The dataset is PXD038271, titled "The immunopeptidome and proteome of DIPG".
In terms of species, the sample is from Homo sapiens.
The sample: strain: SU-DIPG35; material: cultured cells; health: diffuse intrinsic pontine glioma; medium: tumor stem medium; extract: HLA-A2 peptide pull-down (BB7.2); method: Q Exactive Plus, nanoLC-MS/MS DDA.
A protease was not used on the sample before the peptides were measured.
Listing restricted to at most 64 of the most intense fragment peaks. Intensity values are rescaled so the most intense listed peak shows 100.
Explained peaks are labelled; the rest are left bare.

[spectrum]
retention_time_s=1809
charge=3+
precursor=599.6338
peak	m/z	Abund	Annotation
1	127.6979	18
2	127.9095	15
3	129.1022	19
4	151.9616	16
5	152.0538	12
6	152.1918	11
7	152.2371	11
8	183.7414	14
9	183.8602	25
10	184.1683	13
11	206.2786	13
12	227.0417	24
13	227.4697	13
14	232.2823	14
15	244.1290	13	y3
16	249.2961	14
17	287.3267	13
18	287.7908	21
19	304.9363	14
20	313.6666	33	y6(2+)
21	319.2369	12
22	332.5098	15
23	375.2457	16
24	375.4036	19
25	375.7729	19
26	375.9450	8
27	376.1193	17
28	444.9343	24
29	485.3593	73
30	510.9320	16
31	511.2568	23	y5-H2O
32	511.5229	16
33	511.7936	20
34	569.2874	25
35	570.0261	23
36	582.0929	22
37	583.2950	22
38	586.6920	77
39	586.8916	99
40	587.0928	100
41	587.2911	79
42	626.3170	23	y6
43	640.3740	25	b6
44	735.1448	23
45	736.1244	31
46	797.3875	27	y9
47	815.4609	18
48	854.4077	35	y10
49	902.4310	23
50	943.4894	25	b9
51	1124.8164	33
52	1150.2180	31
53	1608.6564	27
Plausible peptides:
#1 IRAGLESSEGGGGPERPGA: 90%
PTMs: none
Calculated mass: 1795.8813 Da
Matched intensity: 15%
Protein: Stearoyl-CoA desaturase 5 (SCD5, Q86SK9)
Location: 20-38